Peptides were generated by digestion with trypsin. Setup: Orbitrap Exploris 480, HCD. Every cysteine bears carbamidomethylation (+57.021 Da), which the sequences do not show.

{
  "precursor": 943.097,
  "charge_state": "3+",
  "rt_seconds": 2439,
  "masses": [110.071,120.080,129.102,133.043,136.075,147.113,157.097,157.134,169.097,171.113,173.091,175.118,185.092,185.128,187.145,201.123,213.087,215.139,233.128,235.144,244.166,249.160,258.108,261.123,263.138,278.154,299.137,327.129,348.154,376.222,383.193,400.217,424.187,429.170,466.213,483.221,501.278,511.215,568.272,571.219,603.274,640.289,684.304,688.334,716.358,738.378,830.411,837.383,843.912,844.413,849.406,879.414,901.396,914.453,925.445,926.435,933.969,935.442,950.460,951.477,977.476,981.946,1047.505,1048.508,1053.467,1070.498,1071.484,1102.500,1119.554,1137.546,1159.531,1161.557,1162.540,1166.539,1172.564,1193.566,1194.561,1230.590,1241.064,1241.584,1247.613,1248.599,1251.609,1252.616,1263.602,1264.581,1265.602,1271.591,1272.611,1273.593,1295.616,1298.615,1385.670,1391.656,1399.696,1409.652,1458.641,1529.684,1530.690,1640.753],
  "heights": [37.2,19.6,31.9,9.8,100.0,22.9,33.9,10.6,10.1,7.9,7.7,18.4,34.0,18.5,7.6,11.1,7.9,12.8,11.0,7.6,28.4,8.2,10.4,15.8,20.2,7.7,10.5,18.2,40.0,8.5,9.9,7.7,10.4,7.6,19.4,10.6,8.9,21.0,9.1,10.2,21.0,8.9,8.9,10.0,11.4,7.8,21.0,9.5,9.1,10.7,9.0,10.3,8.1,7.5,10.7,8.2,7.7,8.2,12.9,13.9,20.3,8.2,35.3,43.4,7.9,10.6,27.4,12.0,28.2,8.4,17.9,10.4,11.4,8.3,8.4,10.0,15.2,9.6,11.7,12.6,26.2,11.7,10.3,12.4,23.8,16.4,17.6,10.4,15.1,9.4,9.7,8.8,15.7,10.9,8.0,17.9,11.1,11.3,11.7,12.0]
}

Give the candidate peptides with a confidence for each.
SPYYINQADFVACHNPAYIHMGMK (confidence 0.99)

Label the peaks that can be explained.
- 110.071: imm. H
- 120.080: imm. F
- 129.102: y1-H2O
- 133.043: imm. C(cam)
- 136.075: imm. Y
- 147.113: y1
- 157.097: a2
- 185.092: b2
- 261.123: y2-NH3
- 278.154: y2
- 348.154: b3
- 424.187: int PYY
- 429.170: int NQAD
- 466.213: y4
- 483.221: a4
- 511.215: b4
- 603.274: y5
- 716.358: y6
- 879.414: y7
- 950.460: y8
- 1047.505: y9
- 1048.508: y9 iso1
- 1102.500: y19 2+
- 1161.557: y10
- 1298.615: b11
- 1458.641: y12
- 1529.684: b13
- 1530.690: b13 iso1

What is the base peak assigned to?
mz=136.075; ion=imm. Y; description=the immonium ion of tyrosine

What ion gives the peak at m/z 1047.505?
At m/z 1047.505 the ion is y9, which denotes the last 9 residues (PAYIHMGMK), charge 1+.

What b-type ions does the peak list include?
b2, b3, b4, b11 and b13.